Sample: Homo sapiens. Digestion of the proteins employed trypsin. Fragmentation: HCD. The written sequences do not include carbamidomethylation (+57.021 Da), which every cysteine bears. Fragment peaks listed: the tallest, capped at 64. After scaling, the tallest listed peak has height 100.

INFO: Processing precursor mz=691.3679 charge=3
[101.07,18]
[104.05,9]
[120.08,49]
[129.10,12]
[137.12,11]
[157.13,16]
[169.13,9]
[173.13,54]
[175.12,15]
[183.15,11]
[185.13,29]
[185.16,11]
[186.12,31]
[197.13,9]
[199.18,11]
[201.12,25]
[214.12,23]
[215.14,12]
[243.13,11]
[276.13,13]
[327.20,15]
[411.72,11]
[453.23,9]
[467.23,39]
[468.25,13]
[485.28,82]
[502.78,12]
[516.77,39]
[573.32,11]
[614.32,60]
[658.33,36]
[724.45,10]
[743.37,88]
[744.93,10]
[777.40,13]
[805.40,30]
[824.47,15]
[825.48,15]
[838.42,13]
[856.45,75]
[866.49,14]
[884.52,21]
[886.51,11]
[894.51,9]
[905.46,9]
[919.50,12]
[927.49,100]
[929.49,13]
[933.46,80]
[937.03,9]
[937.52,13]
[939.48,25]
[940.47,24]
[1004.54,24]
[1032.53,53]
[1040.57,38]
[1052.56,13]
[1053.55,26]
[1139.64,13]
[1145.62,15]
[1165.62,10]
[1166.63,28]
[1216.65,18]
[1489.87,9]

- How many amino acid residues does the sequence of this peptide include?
  It has 18 residues.

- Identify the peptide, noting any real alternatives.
  AARDMLFQVLALEEPNVR [strong]

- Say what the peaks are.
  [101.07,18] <imm Q>
[104.05,9] <imm M>
[120.08,49] <imm F>
[129.10,12] <?>
[137.12,11] <?>
[157.13,16] <internal-LA-CO>
[169.13,9] <?>
[173.13,54] <?>
[175.12,15] <y1>
[183.15,11] <?>
[185.13,29] <internal-LA>
[185.16,11] <?>
[186.12,31] <internal-NV-CO>
[197.13,9] <?>
[199.18,11] <?>
[201.12,25] <?>
[214.12,23] <internal-NV>
[215.14,12] <internal-LE-CO>
[243.13,11] <internal-LE>
[276.13,13] <internal-FQ>
[327.20,15] <?>
[411.72,11] <?>
[453.23,9] <?>
[467.23,39] <b8++>
[468.25,13] <y4-NH3>
[485.28,82] <y4>
[502.78,12] <?>
[516.77,39] <b9++>
[573.32,11] <?>
[614.32,60] <y5>
[658.33,36] <b6>
[724.45,10] <?>
[743.37,88] <y6>
[744.93,10] <?>
[777.40,13] <a7>
[805.40,30] <b7>
[824.47,15] <?>
[825.48,15] <?>
[838.42,13] <?>
[856.45,75] <y7>
[866.49,14] <?>
[884.52,21] <?>
[886.51,11] <?>
[894.51,9] <?>
[905.46,9] <a8>
[919.50,12] <?>
[927.49,100] <y8>
[929.49,13] <?>
[933.46,80] <b8>
[937.03,9] <?>
[937.52,13] <?>
[939.48,25] <?>
[940.47,24] <?>
[1004.54,24] <a9>
[1032.53,53] <b9>
[1040.57,38] <y9>
[1052.56,13] <?>
[1053.55,26] <?>
[1139.64,13] <y10>
[1145.62,15] <b10>
[1165.62,10] <?>
[1166.63,28] <?>
[1216.65,18] <b11>
[1489.87,9] <?>

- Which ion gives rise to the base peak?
  What appears at m/z 927.49 is y8, namely the last 8 residues (ALEEPNVR), charge 1+.